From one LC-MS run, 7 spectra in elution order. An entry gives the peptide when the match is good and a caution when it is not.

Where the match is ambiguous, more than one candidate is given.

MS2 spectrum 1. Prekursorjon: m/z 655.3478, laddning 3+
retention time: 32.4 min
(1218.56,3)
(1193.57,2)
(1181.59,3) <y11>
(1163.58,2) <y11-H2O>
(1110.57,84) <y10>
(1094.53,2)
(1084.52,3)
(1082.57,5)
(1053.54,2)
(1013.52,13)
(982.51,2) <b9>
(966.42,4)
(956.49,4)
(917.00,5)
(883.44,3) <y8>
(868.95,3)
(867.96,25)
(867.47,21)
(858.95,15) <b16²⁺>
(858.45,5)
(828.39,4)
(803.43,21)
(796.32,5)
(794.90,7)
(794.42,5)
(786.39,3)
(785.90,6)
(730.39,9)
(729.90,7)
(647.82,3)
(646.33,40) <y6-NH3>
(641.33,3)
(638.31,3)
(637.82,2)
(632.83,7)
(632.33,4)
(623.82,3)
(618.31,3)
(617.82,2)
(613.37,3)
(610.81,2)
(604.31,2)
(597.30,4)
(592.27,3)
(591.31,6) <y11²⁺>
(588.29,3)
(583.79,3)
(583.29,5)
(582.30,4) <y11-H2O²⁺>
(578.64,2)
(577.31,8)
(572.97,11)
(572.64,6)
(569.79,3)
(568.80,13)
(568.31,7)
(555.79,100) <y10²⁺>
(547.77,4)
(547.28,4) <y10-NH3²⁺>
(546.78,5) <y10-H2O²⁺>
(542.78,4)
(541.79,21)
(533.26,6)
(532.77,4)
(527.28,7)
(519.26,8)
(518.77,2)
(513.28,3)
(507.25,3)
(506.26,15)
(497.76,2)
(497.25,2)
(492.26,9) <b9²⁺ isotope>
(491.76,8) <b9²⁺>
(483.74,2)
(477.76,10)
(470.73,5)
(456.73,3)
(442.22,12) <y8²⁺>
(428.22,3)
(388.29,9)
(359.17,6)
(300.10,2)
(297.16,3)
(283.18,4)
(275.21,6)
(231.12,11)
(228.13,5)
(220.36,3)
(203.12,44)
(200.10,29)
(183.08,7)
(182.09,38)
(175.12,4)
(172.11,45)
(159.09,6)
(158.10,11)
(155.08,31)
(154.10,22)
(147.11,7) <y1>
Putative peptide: LKDPSLEAQVYGNMGITK, speculative

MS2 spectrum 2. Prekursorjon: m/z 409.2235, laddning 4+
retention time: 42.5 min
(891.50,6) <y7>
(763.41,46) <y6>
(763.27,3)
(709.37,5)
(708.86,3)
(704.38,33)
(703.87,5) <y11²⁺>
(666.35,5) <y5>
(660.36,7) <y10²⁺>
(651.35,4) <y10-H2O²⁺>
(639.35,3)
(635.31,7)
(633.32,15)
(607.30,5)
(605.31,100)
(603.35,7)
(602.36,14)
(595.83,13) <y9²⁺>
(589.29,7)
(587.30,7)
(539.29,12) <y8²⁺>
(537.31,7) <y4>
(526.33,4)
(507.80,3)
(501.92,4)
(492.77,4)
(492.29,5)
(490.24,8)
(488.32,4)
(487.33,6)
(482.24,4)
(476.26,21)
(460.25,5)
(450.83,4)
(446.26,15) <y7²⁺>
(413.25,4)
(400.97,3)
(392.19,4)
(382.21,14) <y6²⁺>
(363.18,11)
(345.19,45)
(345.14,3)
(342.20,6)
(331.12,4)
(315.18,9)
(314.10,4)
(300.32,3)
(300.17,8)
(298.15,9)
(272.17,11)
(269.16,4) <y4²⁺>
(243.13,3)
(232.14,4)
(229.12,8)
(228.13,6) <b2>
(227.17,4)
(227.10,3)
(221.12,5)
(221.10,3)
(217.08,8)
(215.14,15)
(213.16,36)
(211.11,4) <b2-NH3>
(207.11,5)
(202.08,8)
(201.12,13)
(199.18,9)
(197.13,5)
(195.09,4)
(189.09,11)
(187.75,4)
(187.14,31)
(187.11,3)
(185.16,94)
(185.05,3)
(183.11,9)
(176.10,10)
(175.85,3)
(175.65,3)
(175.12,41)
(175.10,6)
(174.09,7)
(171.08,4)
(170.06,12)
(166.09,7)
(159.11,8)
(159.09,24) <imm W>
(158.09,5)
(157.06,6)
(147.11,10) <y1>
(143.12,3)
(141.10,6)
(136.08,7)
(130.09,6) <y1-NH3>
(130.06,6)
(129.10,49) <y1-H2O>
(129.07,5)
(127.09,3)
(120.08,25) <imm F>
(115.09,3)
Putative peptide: LNSELWKPESFRK, firm
Another precursor seems to contribute: IVELMGR (2+), giving y1 175.12, b2 213.16, y2 232.14, b3 342.20, y3 363.18, y4 476.26, y5 605.31, y6 704.38

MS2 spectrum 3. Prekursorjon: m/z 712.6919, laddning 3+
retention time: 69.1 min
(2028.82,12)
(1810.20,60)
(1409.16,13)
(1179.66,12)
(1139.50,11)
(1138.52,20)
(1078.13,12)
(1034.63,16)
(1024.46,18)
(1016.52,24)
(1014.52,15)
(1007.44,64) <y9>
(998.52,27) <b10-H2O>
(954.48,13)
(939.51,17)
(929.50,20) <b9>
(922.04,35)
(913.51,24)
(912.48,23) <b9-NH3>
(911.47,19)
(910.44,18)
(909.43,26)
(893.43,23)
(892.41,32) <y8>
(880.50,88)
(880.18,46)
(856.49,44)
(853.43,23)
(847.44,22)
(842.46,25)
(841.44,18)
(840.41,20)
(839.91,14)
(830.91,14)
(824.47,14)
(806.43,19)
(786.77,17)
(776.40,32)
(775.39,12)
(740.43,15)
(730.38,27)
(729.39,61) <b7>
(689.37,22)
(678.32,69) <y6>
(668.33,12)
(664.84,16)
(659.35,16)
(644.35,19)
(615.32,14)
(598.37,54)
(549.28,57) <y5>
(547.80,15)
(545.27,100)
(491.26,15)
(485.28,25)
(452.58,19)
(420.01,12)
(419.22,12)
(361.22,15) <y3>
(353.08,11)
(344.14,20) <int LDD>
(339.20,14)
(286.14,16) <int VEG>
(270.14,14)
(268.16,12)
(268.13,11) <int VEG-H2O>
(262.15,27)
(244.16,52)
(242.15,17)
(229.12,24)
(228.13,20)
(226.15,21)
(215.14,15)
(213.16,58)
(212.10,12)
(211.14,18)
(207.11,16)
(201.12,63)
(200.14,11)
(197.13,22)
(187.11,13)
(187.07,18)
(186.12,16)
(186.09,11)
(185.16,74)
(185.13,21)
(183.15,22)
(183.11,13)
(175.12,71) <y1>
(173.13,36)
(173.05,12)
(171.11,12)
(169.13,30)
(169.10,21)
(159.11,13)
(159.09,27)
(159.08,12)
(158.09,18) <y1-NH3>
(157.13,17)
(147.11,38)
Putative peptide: VRASLSDLSSLDDVEGMSVR, firm

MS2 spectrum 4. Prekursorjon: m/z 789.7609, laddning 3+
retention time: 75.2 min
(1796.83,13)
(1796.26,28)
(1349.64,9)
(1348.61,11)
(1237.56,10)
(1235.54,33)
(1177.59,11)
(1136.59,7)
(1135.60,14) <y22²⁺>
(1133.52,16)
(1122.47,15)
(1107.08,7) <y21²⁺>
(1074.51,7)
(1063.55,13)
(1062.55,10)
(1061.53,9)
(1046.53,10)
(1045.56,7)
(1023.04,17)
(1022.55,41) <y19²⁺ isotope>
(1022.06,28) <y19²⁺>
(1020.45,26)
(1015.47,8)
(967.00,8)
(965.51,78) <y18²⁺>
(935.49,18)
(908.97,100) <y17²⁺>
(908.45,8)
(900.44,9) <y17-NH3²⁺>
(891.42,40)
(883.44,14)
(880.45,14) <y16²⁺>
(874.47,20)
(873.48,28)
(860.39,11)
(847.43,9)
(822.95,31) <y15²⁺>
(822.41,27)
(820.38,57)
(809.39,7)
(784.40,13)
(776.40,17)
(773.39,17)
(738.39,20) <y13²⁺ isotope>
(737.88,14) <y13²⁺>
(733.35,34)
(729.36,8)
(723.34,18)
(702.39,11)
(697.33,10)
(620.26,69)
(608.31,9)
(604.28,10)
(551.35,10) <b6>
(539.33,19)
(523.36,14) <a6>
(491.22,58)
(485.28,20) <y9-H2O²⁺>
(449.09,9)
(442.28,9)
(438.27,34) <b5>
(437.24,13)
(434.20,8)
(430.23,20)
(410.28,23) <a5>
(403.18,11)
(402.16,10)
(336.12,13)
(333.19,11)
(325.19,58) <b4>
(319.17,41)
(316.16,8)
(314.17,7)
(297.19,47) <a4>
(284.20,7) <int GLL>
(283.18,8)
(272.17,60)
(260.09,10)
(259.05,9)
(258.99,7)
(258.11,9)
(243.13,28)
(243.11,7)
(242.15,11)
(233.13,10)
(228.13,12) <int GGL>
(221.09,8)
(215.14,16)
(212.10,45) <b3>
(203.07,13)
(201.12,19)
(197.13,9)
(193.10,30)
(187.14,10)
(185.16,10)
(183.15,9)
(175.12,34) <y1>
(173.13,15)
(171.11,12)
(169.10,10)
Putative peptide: PGGLLLGDVAPNFEANTTVGRIR, good
Another precursor seems to contribute: SDVTNQLVDFQWK (2+), giving b2 203.07, y2 333.19, b4 403.18, y4 608.31, y5 723.34, y6 822.41, y9 1177.59

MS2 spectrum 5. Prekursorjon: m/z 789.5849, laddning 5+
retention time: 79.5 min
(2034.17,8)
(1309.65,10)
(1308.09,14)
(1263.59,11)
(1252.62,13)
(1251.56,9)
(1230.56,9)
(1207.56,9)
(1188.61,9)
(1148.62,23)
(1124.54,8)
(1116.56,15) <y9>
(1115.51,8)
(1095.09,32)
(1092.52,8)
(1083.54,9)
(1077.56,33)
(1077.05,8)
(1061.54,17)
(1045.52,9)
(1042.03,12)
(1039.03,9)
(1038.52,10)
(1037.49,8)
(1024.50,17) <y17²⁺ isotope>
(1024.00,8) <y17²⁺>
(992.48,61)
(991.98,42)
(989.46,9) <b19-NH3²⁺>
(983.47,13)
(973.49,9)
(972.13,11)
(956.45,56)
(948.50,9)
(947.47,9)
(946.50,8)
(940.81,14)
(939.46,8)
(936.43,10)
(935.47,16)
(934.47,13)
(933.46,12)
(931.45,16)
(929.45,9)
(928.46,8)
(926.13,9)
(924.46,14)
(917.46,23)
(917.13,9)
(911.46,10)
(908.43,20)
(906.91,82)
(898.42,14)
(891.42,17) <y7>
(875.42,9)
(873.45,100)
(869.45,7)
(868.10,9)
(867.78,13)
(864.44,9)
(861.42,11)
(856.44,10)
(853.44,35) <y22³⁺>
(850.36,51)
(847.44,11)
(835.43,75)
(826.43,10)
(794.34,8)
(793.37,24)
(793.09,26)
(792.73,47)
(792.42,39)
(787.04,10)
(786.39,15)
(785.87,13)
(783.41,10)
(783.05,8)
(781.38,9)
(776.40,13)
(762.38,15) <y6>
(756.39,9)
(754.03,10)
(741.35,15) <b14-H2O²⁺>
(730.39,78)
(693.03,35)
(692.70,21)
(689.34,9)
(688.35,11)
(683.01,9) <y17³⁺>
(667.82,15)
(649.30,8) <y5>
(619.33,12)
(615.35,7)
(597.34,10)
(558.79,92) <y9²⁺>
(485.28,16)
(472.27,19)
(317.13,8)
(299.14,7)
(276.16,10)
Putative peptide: TLNSSAASQHPEYLVSPDPEHLEPIDPKELLEECR, tentative

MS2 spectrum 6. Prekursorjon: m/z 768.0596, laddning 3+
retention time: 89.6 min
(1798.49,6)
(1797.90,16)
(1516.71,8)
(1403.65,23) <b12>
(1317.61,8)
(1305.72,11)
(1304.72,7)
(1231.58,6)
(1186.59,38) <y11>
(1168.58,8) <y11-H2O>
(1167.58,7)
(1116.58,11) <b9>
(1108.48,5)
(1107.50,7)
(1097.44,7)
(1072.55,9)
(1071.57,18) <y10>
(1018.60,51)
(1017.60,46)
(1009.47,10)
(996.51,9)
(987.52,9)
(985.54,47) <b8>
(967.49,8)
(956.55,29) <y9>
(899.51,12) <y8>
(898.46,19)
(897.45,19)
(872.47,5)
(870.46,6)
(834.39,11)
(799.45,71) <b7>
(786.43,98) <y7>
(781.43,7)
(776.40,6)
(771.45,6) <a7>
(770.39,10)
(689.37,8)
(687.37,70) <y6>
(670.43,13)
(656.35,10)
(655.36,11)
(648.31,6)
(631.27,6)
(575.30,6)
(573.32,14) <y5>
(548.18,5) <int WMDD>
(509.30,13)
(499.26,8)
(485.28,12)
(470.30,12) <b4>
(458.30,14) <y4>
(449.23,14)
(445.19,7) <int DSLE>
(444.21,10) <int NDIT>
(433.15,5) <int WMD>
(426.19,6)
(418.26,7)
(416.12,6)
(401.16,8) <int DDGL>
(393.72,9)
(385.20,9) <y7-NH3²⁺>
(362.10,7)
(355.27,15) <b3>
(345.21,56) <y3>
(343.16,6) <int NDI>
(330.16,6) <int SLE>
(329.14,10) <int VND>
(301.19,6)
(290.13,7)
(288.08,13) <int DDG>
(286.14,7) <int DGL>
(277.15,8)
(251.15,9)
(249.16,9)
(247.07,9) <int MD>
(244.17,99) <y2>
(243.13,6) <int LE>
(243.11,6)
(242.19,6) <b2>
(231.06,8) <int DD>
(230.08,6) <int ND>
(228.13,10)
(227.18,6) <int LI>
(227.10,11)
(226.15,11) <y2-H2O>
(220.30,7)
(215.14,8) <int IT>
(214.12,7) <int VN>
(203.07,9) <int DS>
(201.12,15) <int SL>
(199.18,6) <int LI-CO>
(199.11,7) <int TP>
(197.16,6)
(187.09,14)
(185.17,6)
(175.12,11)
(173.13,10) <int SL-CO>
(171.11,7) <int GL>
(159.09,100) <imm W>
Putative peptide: KLIDSLEWMDDGLVNDITPK, firm

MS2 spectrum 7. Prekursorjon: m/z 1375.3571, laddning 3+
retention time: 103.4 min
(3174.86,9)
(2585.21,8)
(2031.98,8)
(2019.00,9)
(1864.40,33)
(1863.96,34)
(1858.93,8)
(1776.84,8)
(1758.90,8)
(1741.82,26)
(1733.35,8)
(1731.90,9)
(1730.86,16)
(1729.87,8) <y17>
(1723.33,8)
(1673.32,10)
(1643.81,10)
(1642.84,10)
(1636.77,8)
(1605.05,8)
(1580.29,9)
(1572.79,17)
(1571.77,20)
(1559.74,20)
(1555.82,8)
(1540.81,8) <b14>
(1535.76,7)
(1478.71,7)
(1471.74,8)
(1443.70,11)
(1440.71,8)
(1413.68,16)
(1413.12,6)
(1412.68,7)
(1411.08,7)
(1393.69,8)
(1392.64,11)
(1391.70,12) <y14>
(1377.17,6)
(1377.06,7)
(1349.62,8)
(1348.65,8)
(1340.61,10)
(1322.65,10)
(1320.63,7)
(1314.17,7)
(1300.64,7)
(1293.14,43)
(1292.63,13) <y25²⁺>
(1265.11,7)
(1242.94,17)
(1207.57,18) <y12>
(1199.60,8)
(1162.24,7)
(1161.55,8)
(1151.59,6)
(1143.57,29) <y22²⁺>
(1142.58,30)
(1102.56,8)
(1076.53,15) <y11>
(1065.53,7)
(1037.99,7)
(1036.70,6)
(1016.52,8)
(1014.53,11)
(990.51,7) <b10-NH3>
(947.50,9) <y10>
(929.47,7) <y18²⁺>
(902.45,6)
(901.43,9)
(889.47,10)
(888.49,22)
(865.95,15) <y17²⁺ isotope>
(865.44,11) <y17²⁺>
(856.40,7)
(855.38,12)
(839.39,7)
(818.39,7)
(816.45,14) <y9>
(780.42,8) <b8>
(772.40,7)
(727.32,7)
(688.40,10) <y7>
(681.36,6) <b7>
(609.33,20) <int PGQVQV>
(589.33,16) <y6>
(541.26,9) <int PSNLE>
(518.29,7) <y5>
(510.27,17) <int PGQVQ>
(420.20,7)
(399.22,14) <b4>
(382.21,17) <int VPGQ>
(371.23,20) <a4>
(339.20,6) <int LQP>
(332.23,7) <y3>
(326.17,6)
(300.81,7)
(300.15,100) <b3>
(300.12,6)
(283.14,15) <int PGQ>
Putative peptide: AIDVPGQVQVYELQPSNLEADQPLQAIMEMGAVAADKGK, good

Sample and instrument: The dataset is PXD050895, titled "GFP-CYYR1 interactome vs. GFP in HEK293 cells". Biological source: Homo sapiens. Sample details: strain: HEK293; material: cell lysate; extract: GFP-Trap affinity pull-down. Enzymatic digestion was performed using trypsin. The instrument was Q Exactive HF-X, and the fragmentation method was HCD.